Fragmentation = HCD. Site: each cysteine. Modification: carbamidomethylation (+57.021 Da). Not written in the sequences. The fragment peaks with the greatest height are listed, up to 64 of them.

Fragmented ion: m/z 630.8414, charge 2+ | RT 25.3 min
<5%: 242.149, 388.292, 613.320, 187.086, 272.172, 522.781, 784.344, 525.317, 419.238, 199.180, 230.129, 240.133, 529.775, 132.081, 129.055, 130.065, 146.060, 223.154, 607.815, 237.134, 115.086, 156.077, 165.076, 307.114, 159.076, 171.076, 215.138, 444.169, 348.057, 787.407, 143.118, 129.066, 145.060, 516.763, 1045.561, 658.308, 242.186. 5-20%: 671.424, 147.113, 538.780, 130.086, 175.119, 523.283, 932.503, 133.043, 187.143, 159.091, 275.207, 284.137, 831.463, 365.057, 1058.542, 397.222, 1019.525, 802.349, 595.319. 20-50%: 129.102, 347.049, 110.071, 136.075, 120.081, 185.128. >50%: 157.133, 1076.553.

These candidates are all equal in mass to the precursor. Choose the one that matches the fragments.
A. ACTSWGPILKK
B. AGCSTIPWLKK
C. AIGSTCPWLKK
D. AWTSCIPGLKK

Final answer: C, AIGSTCPWLKK. Matched b and y ion counts: 4 for A, 6 for B, 12 for C and 4 for D.

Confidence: almost certain, 99%
Annotation: {"y1": 147.11, "y2": 275.21, "y3": 388.29, "y5": 671.42, "y6": 831.46, "y7": 932.50, "y8": 1019.53, "y9": 1076.55, "y9 2+": 538.78, "y10 2+": 595.32, "b2": 185.13, "b3": 242.15, "y1-H2O": 129.10, "y1-NH3": 130.09, "y9-H2O": 1058.54, "y9-H2O 2+": 529.78, "a2": 157.13, "int GS": 145.06, "int LK": 242.19, "int PW": 284.14, "int PWL": 397.22, "int CPW": 444.17, "int PWLK": 525.32, "C(cam) immonium": 133.04, "W immonium": 159.09}